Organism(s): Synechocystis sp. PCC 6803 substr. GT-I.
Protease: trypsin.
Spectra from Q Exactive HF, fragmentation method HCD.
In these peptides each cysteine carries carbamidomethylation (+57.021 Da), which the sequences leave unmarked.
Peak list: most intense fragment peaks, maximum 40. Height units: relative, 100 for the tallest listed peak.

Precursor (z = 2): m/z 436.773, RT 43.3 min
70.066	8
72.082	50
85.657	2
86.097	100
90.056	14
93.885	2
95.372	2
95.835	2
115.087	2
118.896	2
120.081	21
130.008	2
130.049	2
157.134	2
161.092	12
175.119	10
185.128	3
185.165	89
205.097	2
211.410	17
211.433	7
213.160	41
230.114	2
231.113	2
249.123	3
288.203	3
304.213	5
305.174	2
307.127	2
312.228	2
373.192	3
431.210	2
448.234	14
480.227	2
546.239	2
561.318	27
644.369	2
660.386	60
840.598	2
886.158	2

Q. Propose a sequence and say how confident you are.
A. VIVLCLR (99%)

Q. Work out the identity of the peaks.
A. y1 = 175.12, y2 = 288.20, y3 = 448.23, y4 = 561.32, y5 = 660.39, b2 = 213.16, b3 = 312.23, y3-NH3 = 431.21, a2 = 185.17, int. VLC = 373.19, imm. V = 72.08, imm. L/I = 86.10

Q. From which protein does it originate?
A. Magnesium-chelatase subunit ChlI (chlI, P51634), residues 320 to 326.

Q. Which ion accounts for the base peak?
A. The peak at m/z 86.097 is imm. L/I: the immonium ion of leucine or isoleucine.